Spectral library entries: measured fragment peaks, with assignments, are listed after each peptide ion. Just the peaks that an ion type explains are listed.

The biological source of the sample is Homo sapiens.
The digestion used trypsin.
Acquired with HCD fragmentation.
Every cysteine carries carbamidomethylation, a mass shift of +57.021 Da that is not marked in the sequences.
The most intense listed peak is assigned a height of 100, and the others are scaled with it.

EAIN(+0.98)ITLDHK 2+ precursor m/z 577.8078
841.443 / 100.00 <y7>; 613.332 / 70.14 <y5>; 201.087 / 54.17 <b2>; 284.172 / 42.80 <y2>; 726.416 / 41.00 <y6>; 568.802 / 30.40 <prec-H2O 2+>; 954.529 / 28.80 <y8>; 411.188 / 27.59 <b4-H2O>; 173.093 / 27.46 <a2>; 296.161 / 17.57 <b3-H2O>
229.119 / 16.59 <internal IN(+0.98)>; 183.077 / 15.79 <b2-H2O>; 110.072 / 7.72 <Imm-H>; 823.431 / 7.70 <y7-H2O>; 399.200 / 7.57 <y3>; 147.113 / 7.40 <y1>; 477.768 / 7.39 <y8 2+>; 421.224 / 6.81 <y7 2+>; 201.124 / 6.70 <internal IN(+0.98)-CO>; 468.763 / 6.18 <y8-H2O 2+>
467.225 / 5.82 <internal TLDH>; 595.321 / 5.73 <y5-H2O>; 512.284 / 5.37 <y4>; 330.165 / 4.77 <internal N(+0.98)IT>; 1025.559 / 4.58 <y9>; 102.056 / 3.99 <a1>; 708.404 / 3.86 <y6-H2O>
Est. probability: 99%

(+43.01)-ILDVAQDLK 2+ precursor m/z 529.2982
129.102 / 100.00 <a1>; 157.097 / 37.99 <b1>; 788.412 / 27.47 <y7>; 574.319 / 26.98 <y5>; 260.196 / 22.46 <y2>; 315.130 / 17.96 <internal AQD>; 375.225 / 16.46 <y3>; 901.504 / 16.22 <y8>; 673.389 / 12.74 <y6>; 147.113 / 10.46 <y1>
503.284 / 9.75 <y4>; 244.093 / 9.59 <internal QD>; 229.119 / 9.57 <internal LD>; 270.182 / 9.47 <b2>; 130.087 / 8.24 <y1-NH3>; 328.189 / 7.67 <y6-H2O 2+>; 357.177 / 6.04 <internal QDL>; 242.187 / 5.13 <a2>
Est. probability: 99%

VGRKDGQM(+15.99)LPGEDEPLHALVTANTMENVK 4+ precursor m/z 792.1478
129.102 / 100.00 <a2>; 1083.029 / 84.04 <y20 2+>; 1007.480 / 72.00 <y9>; 501.262 / 60.02 <b9 2+>; 1001.513 / 46.39 <b9>; 1106.536 / 46.13 <y10>; 906.436 / 39.35 <y8>; 1290.684 / 38.15 <y12>; 869.929 / 36.68 <b16 2+>; 835.403 / 35.95 <y7>
888.437 / 33.73 <b8>; 973.531 / 31.61 <a9>; 764.857 / 31.32 <b14 2+>; 625.974 / 27.55 <b17 3+>; 528.194 / 27.34 <internal PGEDE>; 360.224 / 26.03 <y3>; 147.113 / 25.65 <y1>; 741.402 / 25.13 <b7>; 1219.641 / 24.59 <y11>; 938.444 / 23.95 <b17 2+>
361.183 / 23.81 <y6 2+>; 813.387 / 22.83 <b15 2+>; 700.841 / 22.54 <b13 2+ isotope>; 284.124 / 21.79 <internal PGE>; 649.656 / 21.52 <b18 3+>; 1427.726 / 21.31 <y13>; 556.321 / 21.28 <b5>; 937.522 / 21.25 <b9-CH4SO>; 700.340 / 20.34 <b13 2+>; 375.133 / 20.15 <internal MEN>
1637.880 / 19.87 <y15>; 687.344 / 19.49 <b19 3+>; 1528.723 / 19.41 <b14>; 642.825 / 18.97 <b12 2+>; 399.152 / 18.45 <internal PGED>; 1139.574 / 16.98 <y21 2+>
Est. probability: 99%

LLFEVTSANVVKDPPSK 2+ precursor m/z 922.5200
428.251 / 100.00 <y4>; 1416.780 / 30.00 <b13>; 1242.669 / 21.00 <y12>; 227.176 / 15.28 <b2>; 277.119 / 14.42 <internal FE>; 120.081 / 14.25 <Imm-F>; 671.380 / 13.06 <y6>; 1141.625 / 12.01 <y11>; 503.290 / 10.01 <b4>; 331.199 / 9.07 <y3>
199.181 / 8.80 <a2>; 770.444 / 7.80 <y7>; 1341.746 / 7.50 <y13>; 390.204 / 6.82 <internal LFE>; 1054.594 / 6.41 <y10>; 129.103 / 6.34 <y1-H2O>; 410.239 / 6.18 <y4-H2O>; 374.245 / 6.16 <b3>; 376.186 / 6.14 <internal FEV>; 983.562 / 6.14 <y9>
201.124 / 5.78 <internal VT>; 809.428 / 5.37 <y15 2+>; 489.273 / 5.36 <internal LFEV>; 214.119 / 4.84 <internal NV>; 1470.798 / 4.74 <y14>; 147.113 / 4.66 <y1>; 249.123 / 4.32 <internal FE-CO>; 543.278 / 4.10 <y5>; 173.129 / 3.87 <internal VT-CO>; 1074.579 / 3.28 <b10>
343.199 / 3.27 <internal VKD>; 475.294 / 3.12 <a4>; 772.422 / 3.11 <b7-H2O>; 234.146 / 2.84 <y2>; 975.508 / 2.77 <b9>; 1225.637 / 2.69 <y12-NH3>; 261.160 / 2.45 <internal LF>; 130.087 / 2.44 <y1-NH3>
Est. probability: 90%

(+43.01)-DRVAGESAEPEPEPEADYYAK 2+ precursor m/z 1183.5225
958.422 / 100.00 <b9>; 956.435 / 80.45 <y8>; 544.276 / 78.98 <y4>; 1175.017 / 72.94 <prec-NH3 2+>; 218.149 / 65.08 <y2>; 413.165 / 61.30 <internal PEAD>; 136.075 / 55.93 <Imm-Y>; 381.213 / 47.29 <y3>; 147.112 / 46.16 <y1>; 129.102 / 45.85 <y1-H2O>
1408.623 / 45.42 <y12>; 1410.627 / 45.37 <b13>; 941.394 / 43.02 <y17 2+>; 1393.584 / 39.46 <b13-NH3>; 227.102 / 38.56 <internal EP>; 1167.495 / 30.06 <b11-NH3>; 671.305 / 29.89 <b6>; 130.086 / 25.18 <y1-NH3>; 730.334 / 23.70 <y6>; 1805.759 / 22.67 <b17-NH3>
298.139 / 22.33 <internal AEP>; 639.259 / 19.99 <internal PEPEAD>; 659.299 / 19.17 <y5>; 829.377 / 18.70 <b8>; 1822.744 / 18.28 <b17>; 576.228 / 15.64 <internal PEADY>; 453.197 / 14.76 <internal EPEP>; 199.108 / 13.80 <internal EP-CO>; 930.427 / 13.36 <a9>; 315.140 / 13.20 <b2>
1104.502 / 12.92 <y20 2+>; 279.098 / 11.10 <internal DY>; 327.133 / 10.52 <internal YY>; 801.384 / 9.07 <a8>; 758.335 / 6.48 <b7>; 739.292 / 6.42 <internal PEADYY>; 654.279 / 6.16 <b6-NH3>; 200.139 / 5.90 <y2-H2O>; 1619.687 / 5.79 <b15-NH3>; 1985.819 / 5.68 <b18>
1392.589 / 5.29 <b13-H2O>; 524.234 / 5.25 <internal PEPEA>; 542.268 / 5.24 <b5>; 938.411 / 5.17 <y8-H2O>; 485.245 / 4.66 <b4>; 1968.808 / 4.21 <b18-NH3>; 1038.447 / 4.18 <b10-NH3>; 1166.505 / 4.16 <b11-H2O>; 468.219 / 4.01 <b4-NH3>; 235.108 / 3.94 <internal YA>
2131.859 / 3.88 <b19-NH3>; 741.305 / 3.86 <b7-NH3>; 350.134 / 3.86 <internal ADY>; 251.103 / 3.63 <internal DY-CO>; 102.055 / 3.55 <Imm-E>
Est. probability: 99%